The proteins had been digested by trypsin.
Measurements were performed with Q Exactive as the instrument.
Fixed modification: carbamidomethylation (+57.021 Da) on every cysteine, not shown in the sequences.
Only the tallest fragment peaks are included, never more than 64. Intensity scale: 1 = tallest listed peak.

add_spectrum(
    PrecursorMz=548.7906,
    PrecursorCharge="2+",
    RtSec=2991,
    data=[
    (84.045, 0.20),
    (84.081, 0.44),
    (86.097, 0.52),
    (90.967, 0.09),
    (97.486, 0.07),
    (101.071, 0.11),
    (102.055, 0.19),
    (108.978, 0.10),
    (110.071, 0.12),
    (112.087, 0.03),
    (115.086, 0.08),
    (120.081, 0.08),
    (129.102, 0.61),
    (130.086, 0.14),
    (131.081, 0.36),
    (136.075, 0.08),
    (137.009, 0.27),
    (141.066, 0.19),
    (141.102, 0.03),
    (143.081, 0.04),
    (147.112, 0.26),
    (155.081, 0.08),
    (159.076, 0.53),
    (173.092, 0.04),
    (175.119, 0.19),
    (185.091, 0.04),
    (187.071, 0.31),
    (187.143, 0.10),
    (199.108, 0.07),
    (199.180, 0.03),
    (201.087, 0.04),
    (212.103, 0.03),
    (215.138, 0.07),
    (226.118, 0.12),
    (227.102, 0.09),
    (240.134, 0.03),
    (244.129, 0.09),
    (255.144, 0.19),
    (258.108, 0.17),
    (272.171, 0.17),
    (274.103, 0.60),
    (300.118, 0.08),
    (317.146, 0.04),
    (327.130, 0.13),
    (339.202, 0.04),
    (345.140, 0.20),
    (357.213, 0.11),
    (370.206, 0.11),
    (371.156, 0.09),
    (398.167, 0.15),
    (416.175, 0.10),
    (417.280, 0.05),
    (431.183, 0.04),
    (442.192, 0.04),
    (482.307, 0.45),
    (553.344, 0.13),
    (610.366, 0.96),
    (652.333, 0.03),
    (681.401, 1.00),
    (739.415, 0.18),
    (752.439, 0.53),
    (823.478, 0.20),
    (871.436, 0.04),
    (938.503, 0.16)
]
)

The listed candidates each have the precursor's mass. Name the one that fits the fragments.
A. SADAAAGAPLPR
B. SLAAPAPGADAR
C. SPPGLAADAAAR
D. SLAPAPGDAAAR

SADAAAGAPLPR, labeled A. Looking at matched b and y ions, we get 13 for A, 1 for B, 2 for C and 1 for D.

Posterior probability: 0.99
Interpreted peaks:
  681.40 y7
  610.37 y6
  274.10 b3
  752.44 y8
  159.08 b2
  86.10 imm L/I
  482.31 y4
  131.08 a2
  187.07 int AD
  823.48 y9
  345.14 b4
  175.12 y1
  141.07 b2-H2O
  255.14 y2-NH3
  258.11 int ADA
  272.17 y2
  938.50 y10
  398.17 b5-H2O
  327.13 b4-H2O
  553.34 y5
  226.12 int GAP
  416.18 b5
  115.09 int AA-CO
  339.20 int GAPL
  143.08 int AA
  317.15 a4
  112.09 imm R-NH3